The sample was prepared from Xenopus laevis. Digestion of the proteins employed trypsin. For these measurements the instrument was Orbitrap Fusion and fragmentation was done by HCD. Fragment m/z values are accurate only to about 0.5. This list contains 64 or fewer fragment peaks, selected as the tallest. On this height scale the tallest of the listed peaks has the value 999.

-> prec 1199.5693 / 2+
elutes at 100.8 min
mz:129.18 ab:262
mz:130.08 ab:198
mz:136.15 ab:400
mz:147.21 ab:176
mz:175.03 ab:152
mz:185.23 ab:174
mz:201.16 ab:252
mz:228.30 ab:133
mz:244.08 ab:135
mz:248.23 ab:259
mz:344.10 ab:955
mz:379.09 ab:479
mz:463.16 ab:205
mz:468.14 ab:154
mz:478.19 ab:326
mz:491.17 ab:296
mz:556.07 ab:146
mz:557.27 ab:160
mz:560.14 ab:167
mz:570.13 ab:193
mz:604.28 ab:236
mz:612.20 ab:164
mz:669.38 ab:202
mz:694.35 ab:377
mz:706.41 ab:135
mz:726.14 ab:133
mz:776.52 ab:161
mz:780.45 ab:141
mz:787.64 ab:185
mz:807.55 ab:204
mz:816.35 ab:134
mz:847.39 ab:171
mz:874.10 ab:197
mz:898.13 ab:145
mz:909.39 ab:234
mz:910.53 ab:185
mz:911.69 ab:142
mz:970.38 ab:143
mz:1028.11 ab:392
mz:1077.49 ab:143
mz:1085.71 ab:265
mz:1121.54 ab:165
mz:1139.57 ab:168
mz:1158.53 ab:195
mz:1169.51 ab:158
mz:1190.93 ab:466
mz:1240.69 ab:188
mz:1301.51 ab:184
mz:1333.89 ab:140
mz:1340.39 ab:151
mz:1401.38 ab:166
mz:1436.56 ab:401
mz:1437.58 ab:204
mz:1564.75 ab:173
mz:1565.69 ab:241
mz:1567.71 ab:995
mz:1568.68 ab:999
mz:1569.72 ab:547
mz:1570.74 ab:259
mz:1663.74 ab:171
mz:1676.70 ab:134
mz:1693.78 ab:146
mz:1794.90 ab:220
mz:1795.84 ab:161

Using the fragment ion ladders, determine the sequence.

Precursor: m/z 1199.5693; charge: 2+; neutral mass: 2397.124 Da.

For the y series, read from the C-terminus and start from water plus a proton (19.018):
y1 147.21: +128.19 = K/Q
y2 248.23: +101.02 = T
y3 379.09: +130.86 = M
y4 478.19: +99.10 = V
y6 694.35: +216.16 = a gap (could be C + L/I, or D + T, or E + S, in either order)
y7 807.55: +113.20 = L/I
y8 970.38: +162.83 = Y
y10 1158.53: +188.15 = a gap (could be G + M, or S + T, in either order)
y12 1436.56: +278.03 = a gap (could be D + Y, or F + M, or M + M(+15.99), in either order)
y13 1564.75: +128.19 = K/Q
y14 1693.78: +129.03 = E
y15 1794.90: +101.12 = T
Last y -> MH+ (whole peptide): 603.23 = a gap, not read here

b ladder, read from the N-terminal end, beginning with a proton (1.007):
b ion 344.10: +343.09 = a gap, not read here
b ion 491.17: +147.07 = F
b ion 604.28: +113.11 = L/I
b ion 1077.49: +473.21 = a gap, not read here
b ion 1240.69: +163.20 = Y

From b 1077.49, y 1436.56 and the neutral mass: 114.91 = D

Putting the steps together: (343.09 Da)FLTE(K/Q)DY(188.15 Da)YL(216.16 Da)VMT(K/Q). This is not a full sequence. Any L could be I.

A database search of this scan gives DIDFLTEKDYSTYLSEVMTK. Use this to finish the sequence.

- DID: calculated 343.138, observed 343.09
- ST: calculated 188.080, observed 188.15
- SE: calculated 216.075, observed 216.16
The whole peptide comes to 2397.130 Da, against 2397.124 measured.

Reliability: 99%
Identified fragments:
129.18  y1-H2O+
136.15  imm(Y)
147.21  y1+
201.16  a2+
248.23  y2+
344.10  b3+
379.09  y3+
463.16  a4+
478.19  y4+
491.17  b4+
604.28  b5+
694.35  y6+
807.55  y7+
816.35  b7-H2O+
847.39  y14++
898.13  y15++
970.38  y8+
1028.11  y17++
1077.49  b9+
1085.71  y18++
1158.53  y10+
1190.93  prec-H2O++
1240.69  b10+
1436.56  y12+
1437.58  y12+ isotope
1564.75  y13+
1676.70  y14-NH3+ or a14+
1693.78  y14+
1794.90  y15+
1795.84  y15+ isotope